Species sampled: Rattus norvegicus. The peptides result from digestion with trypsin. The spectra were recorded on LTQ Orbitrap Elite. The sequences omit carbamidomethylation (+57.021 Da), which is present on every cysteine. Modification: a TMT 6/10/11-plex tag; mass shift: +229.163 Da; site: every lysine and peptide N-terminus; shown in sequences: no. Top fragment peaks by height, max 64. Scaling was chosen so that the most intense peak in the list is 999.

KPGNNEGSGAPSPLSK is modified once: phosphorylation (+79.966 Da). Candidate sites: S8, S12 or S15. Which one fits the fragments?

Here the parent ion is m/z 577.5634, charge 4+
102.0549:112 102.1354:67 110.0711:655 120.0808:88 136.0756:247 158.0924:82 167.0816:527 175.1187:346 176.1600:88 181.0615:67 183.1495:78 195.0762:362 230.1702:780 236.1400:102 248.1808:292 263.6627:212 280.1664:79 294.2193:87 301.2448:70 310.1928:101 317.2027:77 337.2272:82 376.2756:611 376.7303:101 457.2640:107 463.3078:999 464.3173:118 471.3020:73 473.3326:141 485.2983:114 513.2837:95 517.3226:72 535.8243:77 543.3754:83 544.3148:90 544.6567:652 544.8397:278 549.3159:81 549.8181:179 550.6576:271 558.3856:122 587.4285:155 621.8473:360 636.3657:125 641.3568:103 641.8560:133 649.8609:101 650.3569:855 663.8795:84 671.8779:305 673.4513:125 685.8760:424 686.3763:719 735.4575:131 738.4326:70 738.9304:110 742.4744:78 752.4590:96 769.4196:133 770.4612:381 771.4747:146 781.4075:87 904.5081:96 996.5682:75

Modified at S12: KPGNNEGSGAPS[+79.9663]PLSK. The assignment to S12 agrees with y4 2+ at 337.2272, y2 at 463.3078 and y4 at 673.4513, while the assignment to S15 does not. When tested against b8 2+ at 621.8473, b9 2+ at 650.3569 and b10 2+ at 685.8760, the placement at S12 holds and the placement at S8 does not.

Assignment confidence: 99%
Ion assignments: [(376.2756, "y1"), (463.3078, "y2"), (673.4513, "y4"), (337.2272, "y4 2+"), (587.4285, "b1"), (294.2193, "b1 2+"), (485.2983, "b5 2+"), (549.8181, "b6 2+"), (621.8473, "b8 2+"), (650.3569, "b9 2+"), (685.8760, "b10 2+"), (558.3856, "y3-H2O"), (641.3568, "b9-H2O 2+"), (102.0549, "imm. E"), (230.1702, "tag ion"), (641.8560, "b9-H2O 2+ isotope")]